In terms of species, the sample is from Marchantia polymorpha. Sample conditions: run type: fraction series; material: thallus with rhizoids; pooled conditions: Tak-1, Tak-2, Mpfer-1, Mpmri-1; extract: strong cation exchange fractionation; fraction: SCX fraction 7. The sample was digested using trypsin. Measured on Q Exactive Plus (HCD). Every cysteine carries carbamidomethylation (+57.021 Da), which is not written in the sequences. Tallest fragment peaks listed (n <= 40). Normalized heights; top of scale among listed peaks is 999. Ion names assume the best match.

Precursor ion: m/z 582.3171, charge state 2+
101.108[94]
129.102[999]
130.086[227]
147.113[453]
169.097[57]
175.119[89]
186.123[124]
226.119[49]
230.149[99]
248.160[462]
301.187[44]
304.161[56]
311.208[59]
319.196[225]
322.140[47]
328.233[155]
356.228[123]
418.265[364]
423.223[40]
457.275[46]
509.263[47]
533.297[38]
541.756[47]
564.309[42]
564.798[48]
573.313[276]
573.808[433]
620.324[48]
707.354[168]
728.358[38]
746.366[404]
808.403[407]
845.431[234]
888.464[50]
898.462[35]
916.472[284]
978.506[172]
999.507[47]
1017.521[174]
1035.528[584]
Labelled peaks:
147.11 y1 +K
248.16 y2 +T
319.20 y3 +A
418.27 y4 +V
533.30 y5 +D
620.32 y6 +S
707.35 y7 +S
808.40 y8 +T
978.51 y10 +GI
1035.53 y11 +G
186.12 b2 +KG
356.23 b4 +GI
457.28 b5 +T
746.37 b8 +SSD
845.43 b9 +V
423.22 b9^2
916.47 b10 +A
1017.52 b11 +T
509.26 b11^2
129.10 y1-H2O
130.09 y1-NH3
230.15 y2-H2O
301.19 y3-H2O
169.10 b2-NH3
226.12 b3-NH3
728.36 b8-H2O
898.46 b10-H2O
999.51 b11-H2O
101.11 a1
328.23 a4
573.31 parent-H2O^2
573.81 parent-NH3^2
Peptide call: KGGITSSDVATK (99%)
Modified residues: none
Theoretical neutral mass: 1162.6194 Da
Share of listed intensity explained: 94%
Bonds covered: 10 of 11
Source protein: L-threonate dehydrogenase (AXG93_4888s1040, A0A176VKK1)
Location: 1088-1099
Taxon: Marchantia polymorpha
Peptide ends: one end was not made by the enzyme